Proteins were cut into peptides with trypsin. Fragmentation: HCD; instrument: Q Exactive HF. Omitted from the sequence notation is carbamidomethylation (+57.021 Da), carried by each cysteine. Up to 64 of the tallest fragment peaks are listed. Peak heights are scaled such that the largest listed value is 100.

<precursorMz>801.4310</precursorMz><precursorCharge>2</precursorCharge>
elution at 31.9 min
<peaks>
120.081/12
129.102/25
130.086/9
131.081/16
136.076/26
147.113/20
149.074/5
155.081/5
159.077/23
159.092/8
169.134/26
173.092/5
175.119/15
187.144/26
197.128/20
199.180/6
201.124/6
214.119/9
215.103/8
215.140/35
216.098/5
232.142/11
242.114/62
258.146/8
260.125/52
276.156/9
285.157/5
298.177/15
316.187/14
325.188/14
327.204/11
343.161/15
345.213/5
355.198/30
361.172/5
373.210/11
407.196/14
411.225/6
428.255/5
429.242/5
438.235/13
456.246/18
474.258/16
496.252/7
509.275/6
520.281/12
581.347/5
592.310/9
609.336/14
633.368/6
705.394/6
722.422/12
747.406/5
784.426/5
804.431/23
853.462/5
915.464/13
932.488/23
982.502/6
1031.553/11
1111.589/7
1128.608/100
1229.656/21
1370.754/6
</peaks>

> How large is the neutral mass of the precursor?
1600.847 Da, where the mass equals 2 times (m/z − 1.00728).

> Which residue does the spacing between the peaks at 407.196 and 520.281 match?
Delta = 113.085; match: leucine or isoleucine (L/I) (residue mass 113.084).

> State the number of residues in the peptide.
It contains 15 residues.

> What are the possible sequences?
SATLTPVQGNLLMEK
Confidence: very high, 99%
Also possible: nothing close

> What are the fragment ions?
{"y_1-H2O": 129.102, "y_1-NH3": 130.086, "a_2": 131.081, "y_1": 147.113, "AT-H2O internal": 155.081, "b_2": 159.077, "PV-CO internal": 169.134, "AT internal": 173.092, "TL-CO internal": 187.144, "PV internal": 197.128, "TL internal": 215.140, "b_3-H2O": 242.114, "y_2-H2O": 258.146, "b_3": 260.125, "y_2": 276.156, "VQG internal": 285.157, "TPV internal": 298.177, "TLT internal": 316.187, "PVQ internal": 325.188, "a_4": 345.213, "b_4-H2O": 355.198, "b_4": 373.210, "y_3": 407.196, "b_5-H2O": 456.246, "b_5": 474.258, "PVQGN internal": 496.252, "y_4": 520.281, "PVQGNL internal": 609.336, "y_5": 633.368, "y_6": 747.406, "y_7": 804.431, "y_8-NH3": 915.464, "y_8": 932.488, "y_9": 1031.553, "y_10-NH3": 1111.589, "y_10": 1128.608, "y_11": 1229.656}

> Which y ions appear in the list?
y1, y2, y3, y4, y5, y6, y7, y8, y9, y10 and y11.

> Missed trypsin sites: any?
Missed sites: 0.

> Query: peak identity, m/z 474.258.
m/z 474.258 is labelled b_5, which refers to the first 5 residues (SATLT), charge 1+.

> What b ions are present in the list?
b2, b3, b4 and b5.